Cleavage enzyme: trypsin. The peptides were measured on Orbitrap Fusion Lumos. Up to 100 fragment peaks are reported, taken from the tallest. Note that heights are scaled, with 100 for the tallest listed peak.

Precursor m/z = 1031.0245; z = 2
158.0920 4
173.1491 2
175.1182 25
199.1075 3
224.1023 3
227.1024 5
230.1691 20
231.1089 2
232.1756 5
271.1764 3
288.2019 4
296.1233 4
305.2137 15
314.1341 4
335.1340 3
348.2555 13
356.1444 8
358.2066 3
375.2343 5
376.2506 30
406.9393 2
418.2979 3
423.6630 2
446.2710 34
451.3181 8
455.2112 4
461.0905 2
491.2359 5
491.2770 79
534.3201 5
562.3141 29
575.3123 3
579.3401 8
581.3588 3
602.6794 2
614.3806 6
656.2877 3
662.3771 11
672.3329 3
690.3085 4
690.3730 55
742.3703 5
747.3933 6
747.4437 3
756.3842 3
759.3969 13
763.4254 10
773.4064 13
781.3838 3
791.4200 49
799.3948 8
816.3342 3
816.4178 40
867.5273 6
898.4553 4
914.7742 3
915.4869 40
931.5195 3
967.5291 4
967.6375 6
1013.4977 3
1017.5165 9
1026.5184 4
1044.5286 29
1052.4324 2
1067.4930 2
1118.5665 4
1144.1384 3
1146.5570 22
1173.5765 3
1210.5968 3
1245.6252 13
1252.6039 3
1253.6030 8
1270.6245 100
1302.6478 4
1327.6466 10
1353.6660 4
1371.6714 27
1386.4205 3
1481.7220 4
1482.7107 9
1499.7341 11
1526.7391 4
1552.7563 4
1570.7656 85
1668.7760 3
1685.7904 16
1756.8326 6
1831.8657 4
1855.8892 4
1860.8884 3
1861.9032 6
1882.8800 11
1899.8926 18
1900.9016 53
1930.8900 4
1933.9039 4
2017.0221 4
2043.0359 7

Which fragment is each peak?
y1-NH3+ 158.09, y1+ 175.12, TP internal 199.11, PE internal 227.10, y2-NH3+ 271.18, y2+ 288.20, PSE-H2O internal 296.12, whole tag 305.21, PSE internal 314.13, a1+ 348.26, PEE internal 356.14, y3-NH3+ 358.21, y3+ 375.23, b1+ 376.25, y4+ 446.27, PEEV internal 455.21, b2+ 491.28, a3+ 534.32, b3+ 562.31, y5+ 575.31, a4+ 662.38, b4+ 690.37, y7-NH3+ 742.37, y7+ 759.40, a5+ 763.43, b5-H2O+ 773.41, b5+ 791.42, y8-NH3+ 799.39, y8+ 816.42, y9-NH3+ 898.46, y9+ 915.49, b7+ 1017.52, y10-H2O+ 1026.52, y10+ 1044.53, a8+ 1118.57, b8+ 1146.56, y11+ 1173.58, b9+ 1245.63, y12-H2O+ 1252.60, y12-NH3+ 1253.60, y12+ 1270.62, b10+ 1302.65, y13-H2O+ 1353.67, y13+ 1371.67, y14-H2O+ 1481.72, y14-NH3+ 1482.71, y14+ 1499.73, y15-H2O+ 1552.76, y15+ 1570.77, y16+ 1685.79

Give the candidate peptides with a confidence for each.
1. [TMTpro]-ADAQTPEEVGPSEASLR (confidence 0.99)

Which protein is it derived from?
Vacuolar ATPase assembly protein VMA22 (Vma22, Q8VE99), residues 86 to 102.

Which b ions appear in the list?
b1, b2, b3, b4, b5, b7, b8, b9 and b10.

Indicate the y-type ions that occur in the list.
y1, y2, y3, y4, y5, y7, y8, y9, y10, y11, y12, y13, y14, y15 and y16.